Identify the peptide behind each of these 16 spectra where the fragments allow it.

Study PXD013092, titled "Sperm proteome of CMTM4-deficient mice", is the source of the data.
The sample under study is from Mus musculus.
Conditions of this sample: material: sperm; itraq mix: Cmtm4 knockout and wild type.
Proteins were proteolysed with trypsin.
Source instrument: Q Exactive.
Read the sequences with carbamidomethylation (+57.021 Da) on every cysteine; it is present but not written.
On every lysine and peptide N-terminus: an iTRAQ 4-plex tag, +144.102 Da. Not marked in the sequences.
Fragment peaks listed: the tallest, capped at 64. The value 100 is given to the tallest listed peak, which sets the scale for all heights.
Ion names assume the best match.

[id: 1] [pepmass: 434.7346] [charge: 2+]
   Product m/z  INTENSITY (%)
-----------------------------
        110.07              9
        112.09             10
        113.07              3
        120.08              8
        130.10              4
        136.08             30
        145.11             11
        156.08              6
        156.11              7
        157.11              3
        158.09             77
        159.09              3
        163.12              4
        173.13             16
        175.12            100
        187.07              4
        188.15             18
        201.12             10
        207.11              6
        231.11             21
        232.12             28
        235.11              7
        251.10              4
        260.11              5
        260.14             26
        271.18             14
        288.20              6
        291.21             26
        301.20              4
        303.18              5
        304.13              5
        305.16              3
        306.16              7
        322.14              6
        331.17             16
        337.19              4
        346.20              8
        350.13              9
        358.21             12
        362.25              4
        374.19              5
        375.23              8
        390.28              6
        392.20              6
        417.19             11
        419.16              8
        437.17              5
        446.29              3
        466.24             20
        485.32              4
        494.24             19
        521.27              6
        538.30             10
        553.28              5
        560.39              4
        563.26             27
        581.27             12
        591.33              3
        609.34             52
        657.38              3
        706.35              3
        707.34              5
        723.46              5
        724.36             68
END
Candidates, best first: none found

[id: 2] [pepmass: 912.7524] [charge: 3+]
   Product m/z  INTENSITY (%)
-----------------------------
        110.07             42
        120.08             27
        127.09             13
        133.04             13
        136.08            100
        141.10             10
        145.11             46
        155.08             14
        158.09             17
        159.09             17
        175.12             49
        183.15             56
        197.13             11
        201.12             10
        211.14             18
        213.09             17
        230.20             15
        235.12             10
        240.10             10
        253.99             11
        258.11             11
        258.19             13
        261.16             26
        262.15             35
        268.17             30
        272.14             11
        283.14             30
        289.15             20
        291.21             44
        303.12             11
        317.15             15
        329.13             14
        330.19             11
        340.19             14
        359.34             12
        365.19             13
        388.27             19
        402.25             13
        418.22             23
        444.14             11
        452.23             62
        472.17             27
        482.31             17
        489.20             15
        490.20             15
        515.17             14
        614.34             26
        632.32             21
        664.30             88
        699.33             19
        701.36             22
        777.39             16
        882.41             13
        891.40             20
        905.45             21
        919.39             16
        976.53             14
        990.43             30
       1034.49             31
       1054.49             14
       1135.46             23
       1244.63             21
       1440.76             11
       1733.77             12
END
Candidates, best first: none found

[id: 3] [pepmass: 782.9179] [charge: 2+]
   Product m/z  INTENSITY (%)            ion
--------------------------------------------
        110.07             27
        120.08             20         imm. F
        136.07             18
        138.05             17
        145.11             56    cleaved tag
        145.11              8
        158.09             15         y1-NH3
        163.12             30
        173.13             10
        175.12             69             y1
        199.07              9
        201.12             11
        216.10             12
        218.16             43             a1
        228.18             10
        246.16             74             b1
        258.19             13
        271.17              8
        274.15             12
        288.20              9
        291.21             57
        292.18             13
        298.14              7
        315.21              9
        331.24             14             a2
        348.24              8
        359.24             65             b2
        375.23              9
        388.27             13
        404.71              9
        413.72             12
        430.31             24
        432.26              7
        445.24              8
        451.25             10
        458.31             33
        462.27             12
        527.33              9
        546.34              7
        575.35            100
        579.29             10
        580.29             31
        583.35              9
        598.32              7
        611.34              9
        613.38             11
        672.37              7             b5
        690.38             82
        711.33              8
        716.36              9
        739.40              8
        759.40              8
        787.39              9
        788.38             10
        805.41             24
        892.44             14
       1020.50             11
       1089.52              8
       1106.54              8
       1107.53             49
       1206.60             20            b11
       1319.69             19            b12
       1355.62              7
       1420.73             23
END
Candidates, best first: {"TLPTDAFAGTSLAR": 0.35}

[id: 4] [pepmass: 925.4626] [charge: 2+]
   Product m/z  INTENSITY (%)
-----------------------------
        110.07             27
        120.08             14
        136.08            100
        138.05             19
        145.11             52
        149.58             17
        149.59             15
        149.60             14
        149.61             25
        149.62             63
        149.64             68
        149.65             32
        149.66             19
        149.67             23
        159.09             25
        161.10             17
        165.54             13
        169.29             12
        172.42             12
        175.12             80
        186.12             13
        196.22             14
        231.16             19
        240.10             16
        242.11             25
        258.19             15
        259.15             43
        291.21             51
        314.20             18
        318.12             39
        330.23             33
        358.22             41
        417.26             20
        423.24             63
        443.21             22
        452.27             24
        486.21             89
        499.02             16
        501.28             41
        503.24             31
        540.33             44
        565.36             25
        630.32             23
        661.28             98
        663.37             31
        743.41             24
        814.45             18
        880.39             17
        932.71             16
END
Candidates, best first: none found

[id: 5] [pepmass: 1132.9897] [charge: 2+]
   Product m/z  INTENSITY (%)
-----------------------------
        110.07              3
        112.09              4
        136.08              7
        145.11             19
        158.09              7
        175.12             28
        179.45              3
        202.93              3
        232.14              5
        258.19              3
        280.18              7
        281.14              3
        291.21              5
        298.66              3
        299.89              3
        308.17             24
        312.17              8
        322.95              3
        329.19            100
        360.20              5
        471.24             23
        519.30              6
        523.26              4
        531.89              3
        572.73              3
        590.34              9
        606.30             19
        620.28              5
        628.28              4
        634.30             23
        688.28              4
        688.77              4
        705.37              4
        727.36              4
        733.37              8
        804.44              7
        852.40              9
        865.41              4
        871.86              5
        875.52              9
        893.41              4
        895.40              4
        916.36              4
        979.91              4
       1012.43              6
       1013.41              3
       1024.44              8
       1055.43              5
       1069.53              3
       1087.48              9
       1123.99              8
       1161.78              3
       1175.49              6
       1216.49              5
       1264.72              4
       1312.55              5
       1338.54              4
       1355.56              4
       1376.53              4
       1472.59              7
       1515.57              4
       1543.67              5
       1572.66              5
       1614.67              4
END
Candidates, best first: not identified

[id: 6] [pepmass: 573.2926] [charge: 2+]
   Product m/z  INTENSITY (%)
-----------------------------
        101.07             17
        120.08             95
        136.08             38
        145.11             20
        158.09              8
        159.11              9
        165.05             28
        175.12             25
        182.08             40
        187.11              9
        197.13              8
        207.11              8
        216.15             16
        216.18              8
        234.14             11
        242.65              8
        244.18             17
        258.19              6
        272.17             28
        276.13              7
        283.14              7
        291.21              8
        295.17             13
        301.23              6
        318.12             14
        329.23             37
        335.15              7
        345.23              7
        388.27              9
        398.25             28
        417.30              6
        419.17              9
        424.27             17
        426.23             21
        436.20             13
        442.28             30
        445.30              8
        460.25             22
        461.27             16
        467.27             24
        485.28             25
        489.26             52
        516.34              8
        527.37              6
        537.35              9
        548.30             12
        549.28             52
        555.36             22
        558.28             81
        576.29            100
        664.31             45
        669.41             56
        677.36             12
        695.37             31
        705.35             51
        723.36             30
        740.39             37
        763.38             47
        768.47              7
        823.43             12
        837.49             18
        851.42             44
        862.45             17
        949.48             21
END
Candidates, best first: no confident match

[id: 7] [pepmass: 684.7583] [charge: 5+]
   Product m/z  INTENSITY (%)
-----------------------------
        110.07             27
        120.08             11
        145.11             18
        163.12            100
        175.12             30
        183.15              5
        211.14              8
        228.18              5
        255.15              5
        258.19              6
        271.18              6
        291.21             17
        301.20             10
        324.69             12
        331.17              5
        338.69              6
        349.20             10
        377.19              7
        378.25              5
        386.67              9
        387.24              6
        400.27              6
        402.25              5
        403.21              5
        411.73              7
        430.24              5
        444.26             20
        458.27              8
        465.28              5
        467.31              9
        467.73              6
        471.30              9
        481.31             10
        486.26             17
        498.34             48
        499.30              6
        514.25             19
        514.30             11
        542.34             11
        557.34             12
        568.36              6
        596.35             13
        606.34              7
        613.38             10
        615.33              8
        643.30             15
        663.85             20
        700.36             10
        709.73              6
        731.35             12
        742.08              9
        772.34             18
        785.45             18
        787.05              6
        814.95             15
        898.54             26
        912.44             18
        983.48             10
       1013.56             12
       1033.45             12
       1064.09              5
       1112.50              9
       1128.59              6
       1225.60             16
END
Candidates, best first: unknown

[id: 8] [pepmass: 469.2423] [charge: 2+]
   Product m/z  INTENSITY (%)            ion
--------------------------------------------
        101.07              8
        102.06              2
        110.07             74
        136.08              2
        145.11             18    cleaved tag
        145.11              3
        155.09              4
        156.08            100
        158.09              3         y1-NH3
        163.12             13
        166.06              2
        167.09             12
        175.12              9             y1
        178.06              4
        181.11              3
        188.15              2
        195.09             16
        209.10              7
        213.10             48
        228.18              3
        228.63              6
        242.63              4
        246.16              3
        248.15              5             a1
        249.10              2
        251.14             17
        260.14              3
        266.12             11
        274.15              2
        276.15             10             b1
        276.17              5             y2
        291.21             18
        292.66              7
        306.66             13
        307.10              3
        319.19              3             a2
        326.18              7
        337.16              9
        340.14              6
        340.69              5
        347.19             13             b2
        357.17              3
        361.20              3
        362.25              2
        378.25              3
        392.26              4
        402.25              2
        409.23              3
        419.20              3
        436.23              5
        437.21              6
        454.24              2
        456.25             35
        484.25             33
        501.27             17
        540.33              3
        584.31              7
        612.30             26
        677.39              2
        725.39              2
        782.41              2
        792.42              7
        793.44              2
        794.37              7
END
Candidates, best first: {"MAVDTTR": 0.25, "MAASGEAR at M+1": 0.05}

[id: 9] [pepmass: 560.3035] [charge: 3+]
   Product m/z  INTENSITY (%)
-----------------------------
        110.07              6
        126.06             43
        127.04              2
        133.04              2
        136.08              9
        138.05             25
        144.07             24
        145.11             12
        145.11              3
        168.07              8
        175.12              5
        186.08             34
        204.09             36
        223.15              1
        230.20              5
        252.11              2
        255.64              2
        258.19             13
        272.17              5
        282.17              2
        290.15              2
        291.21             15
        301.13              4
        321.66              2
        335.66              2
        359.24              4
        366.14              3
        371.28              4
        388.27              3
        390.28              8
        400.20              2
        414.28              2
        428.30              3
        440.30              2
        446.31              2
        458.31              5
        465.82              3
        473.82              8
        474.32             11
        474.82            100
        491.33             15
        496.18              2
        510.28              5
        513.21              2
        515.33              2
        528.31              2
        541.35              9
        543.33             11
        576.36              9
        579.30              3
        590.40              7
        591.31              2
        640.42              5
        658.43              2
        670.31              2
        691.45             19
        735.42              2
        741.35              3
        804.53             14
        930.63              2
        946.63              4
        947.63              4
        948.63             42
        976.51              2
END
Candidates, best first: not identified

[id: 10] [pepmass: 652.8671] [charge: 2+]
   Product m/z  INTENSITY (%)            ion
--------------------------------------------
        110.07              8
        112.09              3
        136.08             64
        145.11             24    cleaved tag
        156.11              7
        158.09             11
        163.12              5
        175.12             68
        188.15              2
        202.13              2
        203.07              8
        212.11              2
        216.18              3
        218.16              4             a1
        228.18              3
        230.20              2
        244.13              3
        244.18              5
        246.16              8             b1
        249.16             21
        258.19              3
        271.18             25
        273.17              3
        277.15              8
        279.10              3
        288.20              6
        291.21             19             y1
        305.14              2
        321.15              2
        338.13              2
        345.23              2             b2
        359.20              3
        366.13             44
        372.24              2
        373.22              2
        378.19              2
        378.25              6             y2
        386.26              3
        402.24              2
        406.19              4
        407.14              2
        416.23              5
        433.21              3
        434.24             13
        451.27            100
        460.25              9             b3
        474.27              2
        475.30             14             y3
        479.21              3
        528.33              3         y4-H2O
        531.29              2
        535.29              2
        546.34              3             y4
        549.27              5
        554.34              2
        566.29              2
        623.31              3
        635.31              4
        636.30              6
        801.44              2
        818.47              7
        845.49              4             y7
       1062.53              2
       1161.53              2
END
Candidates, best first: {"TVDPTTAPSK": 0.85}
Modifications: only the fixed ones | Matched intensity: 16% | Backbone bonds with an ion: 7 of 9 | Organism: Mus musculus

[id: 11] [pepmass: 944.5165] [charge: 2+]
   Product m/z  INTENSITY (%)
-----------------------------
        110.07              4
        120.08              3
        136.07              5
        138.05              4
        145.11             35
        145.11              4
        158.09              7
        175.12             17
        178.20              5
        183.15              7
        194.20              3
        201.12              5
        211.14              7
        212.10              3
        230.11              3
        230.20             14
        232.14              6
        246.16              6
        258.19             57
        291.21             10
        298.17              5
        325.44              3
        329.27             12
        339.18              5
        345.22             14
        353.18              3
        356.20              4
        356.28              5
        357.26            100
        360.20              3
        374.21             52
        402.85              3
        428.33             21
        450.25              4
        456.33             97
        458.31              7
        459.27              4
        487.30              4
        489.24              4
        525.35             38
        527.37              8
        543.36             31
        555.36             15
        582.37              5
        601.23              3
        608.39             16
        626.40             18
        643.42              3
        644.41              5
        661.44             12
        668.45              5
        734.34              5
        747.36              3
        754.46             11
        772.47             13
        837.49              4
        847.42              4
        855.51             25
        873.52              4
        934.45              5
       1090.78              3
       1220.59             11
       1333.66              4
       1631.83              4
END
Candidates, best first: unknown

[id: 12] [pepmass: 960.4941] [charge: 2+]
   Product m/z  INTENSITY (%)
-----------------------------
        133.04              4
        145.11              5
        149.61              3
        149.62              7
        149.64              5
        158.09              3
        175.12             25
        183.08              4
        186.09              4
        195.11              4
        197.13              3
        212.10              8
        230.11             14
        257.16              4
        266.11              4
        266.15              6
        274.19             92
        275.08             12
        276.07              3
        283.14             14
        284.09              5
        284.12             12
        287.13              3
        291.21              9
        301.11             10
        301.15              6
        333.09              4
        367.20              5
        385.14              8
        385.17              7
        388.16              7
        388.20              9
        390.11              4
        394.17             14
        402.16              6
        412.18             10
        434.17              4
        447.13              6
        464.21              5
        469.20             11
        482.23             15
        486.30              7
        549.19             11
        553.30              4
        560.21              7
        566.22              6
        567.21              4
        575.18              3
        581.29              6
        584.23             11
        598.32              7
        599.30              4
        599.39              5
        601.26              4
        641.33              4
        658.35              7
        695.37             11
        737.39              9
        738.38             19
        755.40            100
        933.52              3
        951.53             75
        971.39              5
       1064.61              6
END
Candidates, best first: none found

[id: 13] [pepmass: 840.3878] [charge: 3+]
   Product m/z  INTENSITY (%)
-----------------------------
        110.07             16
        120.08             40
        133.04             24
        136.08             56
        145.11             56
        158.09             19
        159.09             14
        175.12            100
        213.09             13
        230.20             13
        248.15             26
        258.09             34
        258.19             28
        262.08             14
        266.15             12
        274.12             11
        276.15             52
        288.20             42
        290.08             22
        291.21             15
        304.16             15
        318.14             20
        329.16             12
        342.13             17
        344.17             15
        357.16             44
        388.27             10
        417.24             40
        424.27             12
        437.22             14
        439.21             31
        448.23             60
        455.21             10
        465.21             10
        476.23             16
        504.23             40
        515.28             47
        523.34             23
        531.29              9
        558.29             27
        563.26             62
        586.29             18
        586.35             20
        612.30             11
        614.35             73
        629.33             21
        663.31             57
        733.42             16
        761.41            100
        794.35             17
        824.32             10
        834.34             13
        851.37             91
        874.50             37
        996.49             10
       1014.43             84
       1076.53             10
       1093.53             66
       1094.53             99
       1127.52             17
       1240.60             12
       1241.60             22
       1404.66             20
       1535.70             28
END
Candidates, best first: unassigned

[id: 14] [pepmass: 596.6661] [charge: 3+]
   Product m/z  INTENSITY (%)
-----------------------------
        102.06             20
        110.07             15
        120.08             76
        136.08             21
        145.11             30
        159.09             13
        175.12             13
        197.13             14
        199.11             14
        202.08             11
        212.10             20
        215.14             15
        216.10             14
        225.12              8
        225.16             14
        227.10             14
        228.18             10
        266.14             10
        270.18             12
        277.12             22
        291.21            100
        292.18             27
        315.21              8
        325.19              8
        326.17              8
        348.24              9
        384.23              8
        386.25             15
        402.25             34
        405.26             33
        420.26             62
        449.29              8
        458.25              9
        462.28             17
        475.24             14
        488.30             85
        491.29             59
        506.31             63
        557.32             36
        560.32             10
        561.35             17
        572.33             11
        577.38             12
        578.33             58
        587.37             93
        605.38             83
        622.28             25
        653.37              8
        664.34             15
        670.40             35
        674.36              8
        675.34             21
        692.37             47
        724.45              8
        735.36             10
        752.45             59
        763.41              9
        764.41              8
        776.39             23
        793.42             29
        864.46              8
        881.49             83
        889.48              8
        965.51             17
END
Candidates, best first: not identified

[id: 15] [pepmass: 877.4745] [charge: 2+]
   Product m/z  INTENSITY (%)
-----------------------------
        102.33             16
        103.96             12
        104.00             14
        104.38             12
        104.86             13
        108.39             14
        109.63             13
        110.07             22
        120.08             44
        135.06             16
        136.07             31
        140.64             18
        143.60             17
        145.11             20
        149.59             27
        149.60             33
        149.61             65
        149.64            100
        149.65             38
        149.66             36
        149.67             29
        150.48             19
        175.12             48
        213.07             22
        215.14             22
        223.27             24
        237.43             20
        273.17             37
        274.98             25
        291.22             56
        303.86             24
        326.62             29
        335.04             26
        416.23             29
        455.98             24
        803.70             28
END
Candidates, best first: no reliable match

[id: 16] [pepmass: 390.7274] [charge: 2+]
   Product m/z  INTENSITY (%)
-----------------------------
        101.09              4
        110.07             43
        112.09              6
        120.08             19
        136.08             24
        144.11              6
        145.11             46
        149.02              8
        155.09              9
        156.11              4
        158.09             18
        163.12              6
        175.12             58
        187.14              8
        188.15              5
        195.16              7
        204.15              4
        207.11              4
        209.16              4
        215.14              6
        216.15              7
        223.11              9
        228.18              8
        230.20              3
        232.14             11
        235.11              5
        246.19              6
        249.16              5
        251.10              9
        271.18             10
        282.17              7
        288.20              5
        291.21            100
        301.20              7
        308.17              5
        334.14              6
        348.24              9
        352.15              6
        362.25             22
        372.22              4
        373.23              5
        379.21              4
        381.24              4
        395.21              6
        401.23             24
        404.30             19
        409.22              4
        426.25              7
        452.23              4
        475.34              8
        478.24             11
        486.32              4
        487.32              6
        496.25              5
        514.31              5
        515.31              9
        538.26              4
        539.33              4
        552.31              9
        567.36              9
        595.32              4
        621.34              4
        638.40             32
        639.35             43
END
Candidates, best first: none found